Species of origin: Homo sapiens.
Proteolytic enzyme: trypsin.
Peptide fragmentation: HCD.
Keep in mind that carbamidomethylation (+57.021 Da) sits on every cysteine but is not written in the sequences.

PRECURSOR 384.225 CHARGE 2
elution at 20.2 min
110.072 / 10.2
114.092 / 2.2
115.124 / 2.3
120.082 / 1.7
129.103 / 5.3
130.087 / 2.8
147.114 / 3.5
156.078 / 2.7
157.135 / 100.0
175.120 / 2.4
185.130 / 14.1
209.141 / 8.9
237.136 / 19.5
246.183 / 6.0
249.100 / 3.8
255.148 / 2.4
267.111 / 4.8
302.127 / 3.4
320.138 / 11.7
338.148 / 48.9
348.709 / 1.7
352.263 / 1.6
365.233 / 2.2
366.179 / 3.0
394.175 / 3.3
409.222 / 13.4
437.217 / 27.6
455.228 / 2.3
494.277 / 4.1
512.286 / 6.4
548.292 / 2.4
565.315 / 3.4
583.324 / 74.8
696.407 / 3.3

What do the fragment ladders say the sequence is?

The precursor has m/z 384.225 and charge 2+, which gives a neutral mass of 766.435 Da.

y ladder, starting at 19.018 for water plus a proton, read from the C-terminus:
y1 147.114: +128.096 = K
y2 246.183: +99.069 = V
y4 512.286: +266.103 = a gap, perhaps E + H
y5 583.324: +71.038 = A
y6 696.407: +113.083 = L/I
Intact peptide (MH+) less the final y ion: 71.04 = A

So far the sequence reads ALA<gap 266.103>VK, with masses in place of the unread parts. Mass does not tell L from I, so L stands for either.

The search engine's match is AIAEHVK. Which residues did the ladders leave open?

EH accounts for the 266.103 gap (calc. 266.102).
Peptide mass: 766.434 Da (calculated).

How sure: 99%
Identified fragments: 110.072 -> immonium H; 129.103 -> y1-H2O; 130.087 -> y1-NH3; 147.114 -> y1; 157.135 -> a2; 185.130 -> b2; 209.141 -> int. HV-CO; 237.136 -> int. HV; 246.183 -> y2; 249.100 -> int. EH-H2O; 267.111 -> int. EH; 320.138 -> int. AEH-H2O; 338.148 -> int. AEH; 348.709 -> y6^2+; 365.233 -> y3-H2O; 366.179 -> int. EHV; 437.217 -> int. AEHV; 494.277 -> y4-H2O; 512.286 -> y4; 565.315 -> y5-H2O; 583.324 -> y5; 696.407 -> y6